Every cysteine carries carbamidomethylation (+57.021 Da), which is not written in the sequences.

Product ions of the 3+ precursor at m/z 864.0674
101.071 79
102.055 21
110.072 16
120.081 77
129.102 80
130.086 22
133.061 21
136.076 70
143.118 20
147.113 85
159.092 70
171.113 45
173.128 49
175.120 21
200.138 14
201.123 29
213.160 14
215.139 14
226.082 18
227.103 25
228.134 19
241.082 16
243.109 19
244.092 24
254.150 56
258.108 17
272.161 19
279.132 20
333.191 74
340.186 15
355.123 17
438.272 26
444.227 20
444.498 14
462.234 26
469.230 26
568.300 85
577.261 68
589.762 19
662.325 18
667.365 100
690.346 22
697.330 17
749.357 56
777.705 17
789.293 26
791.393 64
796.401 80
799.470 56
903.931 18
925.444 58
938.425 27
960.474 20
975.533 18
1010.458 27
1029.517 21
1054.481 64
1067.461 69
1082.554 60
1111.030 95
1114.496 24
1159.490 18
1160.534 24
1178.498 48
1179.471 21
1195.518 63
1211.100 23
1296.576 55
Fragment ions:
ion	m/z
y(1) +K	147.113
y(2) +W	333.191
y(3) +E	462.234
y(4) +D	577.261
y(5) +L	690.346
y(6) +T	791.393
y(7) +M[+15.9949]	938.425
y(8) +E	1067.461
y(9) +Q	1195.518
b(5)	568.300
b(6) +V	667.365
b(7) +E	796.401
b(8) +E	925.444
b(9) +E	1054.481
b(11) +NQ	1296.576
y(1)-H2O	129.102
y(1)-NH3	130.086
y(3)-H2O	444.227
y(9)-NH3	1178.498
y(9)-NH3++	589.762
int. QV-CO	200.138
int. TL	215.139
int. EN-H2O	226.082
int. PE	227.103
int. QV	228.134
int. NQ	243.109
int. EN	244.092
int. QE	258.108
int. PEL	340.186
int. PELE	469.230
imm(Q)	101.071
imm(E)	102.055
imm(W)	159.092
Proposed peptide: VPELEVEEENQVQEM[+15.9949]TLDEWK [confident]
Modifications: oxidation on M15
Chemical formula: C111H172N26O43S
Calculated monoisotopic mass: 2589.1792 Da
Intensity explained: 58%
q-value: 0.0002
Protein's organism: Mus musculus

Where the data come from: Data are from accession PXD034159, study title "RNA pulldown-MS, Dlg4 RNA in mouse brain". Sample source (organism): Mus musculus. Experimental condition: material: brain lysate; extract: RNA pulldown eluate (biotin elution). Enzyme: trypsin. Instrument | Q Exactive HF.